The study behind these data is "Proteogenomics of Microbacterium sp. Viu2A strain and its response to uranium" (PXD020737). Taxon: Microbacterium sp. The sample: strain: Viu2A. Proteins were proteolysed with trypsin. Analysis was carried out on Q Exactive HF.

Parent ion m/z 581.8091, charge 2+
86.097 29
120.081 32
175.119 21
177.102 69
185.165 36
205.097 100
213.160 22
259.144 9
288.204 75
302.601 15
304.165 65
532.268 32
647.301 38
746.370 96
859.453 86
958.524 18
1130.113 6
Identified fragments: L/I immonium (86.097), F immonium (120.081), y1 (175.119), a2 (177.102), internal VI-CO (185.165), b2 (205.097), internal VI (213.160), y2 (288.204), b3 (304.165), y4 (532.268), y5 (647.301), y6 (746.370), y7 (859.453), y8 (958.524)
Call: GFVIVDEDLR, 0.99
Share of listed intensity explained: 96%; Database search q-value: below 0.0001; Residues the ladder does not order: G1-F2, E7-D8